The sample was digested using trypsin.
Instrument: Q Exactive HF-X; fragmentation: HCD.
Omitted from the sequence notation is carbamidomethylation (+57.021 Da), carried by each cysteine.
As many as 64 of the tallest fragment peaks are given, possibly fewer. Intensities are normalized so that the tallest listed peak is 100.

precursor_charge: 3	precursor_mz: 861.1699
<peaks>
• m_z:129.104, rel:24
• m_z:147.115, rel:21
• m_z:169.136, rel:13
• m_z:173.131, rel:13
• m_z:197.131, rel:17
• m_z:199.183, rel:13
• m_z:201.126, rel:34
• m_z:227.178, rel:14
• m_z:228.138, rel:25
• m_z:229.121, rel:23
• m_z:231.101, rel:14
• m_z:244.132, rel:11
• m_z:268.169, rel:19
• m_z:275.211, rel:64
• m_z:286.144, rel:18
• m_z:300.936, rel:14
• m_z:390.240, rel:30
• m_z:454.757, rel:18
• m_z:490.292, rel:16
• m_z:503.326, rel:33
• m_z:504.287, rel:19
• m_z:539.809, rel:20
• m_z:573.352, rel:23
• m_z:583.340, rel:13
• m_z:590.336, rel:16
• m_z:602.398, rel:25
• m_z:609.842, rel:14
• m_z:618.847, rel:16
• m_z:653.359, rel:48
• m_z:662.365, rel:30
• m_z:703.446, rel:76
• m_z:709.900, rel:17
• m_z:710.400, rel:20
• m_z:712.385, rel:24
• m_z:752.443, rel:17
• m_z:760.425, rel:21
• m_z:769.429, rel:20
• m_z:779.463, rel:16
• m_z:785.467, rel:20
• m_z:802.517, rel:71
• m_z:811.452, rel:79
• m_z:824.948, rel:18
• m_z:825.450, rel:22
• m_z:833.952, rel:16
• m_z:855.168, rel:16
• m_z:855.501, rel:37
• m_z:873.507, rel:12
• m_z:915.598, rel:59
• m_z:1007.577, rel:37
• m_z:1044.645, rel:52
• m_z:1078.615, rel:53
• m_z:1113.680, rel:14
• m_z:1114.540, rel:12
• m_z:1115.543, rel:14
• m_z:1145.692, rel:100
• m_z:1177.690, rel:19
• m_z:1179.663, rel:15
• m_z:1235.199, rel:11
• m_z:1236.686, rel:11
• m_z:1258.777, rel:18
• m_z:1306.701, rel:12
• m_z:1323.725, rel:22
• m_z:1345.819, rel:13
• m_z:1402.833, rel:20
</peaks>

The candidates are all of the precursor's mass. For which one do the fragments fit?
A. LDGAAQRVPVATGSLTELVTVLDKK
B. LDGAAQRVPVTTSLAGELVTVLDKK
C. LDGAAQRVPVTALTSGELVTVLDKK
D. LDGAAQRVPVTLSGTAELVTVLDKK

Candidate A. b and y ions that find a matching peak: 32 for A, 18 for B, 21 for C and 18 for D.

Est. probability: 99%
Interpreted peaks: 129.104 is y1-H2O | 147.115 is y1 | 169.136 is int(VP-CO) | 197.131 is int(VP) | 201.126 is a2 | 229.121 is b2 | 231.101 is int(TE) | 244.132 is int(DK) | 268.169 is int(PVA) | 275.211 is y2 | 286.144 is b3 | 390.240 is y3 | 454.757 is b9 2+ | 503.326 is y4 | 504.287 is b10 2+ | 539.809 is b11 2+ | 573.352 is y10 2+ | 590.336 is b12 2+ | 602.398 is y5 | 609.842 is b13-H2O 2+ | 618.847 is b13 2+ | 653.359 is b14-H2O 2+ | 662.365 is b14 2+ | 703.446 is y6 | 709.900 is b15-H2O 2+ | 710.400 is b15-H2O 2+ iso1 | 712.385 is b7 | 752.443 is y14 2+ | 760.425 is b16-H2O 2+ | 769.429 is b16 2+ | 802.517 is y7 | 811.452 is b8 | 824.948 is b17-H2O 2+ | 825.450 is b17-H2O 2+ iso1 | 833.952 is b17 2+ | 855.168 is p-H2O 3+ | 855.501 is p-NH3 3+ | 915.598 is y8 | 1007.577 is b10 | 1044.645 is y9 | 1078.615 is b11 | 1145.692 is y10 | 1179.663 is b12 | 1236.686 is b13 | 1258.777 is y11 | 1306.701 is b14-NH3 | 1323.725 is b14 | 1345.819 is y12 | 1402.833 is y13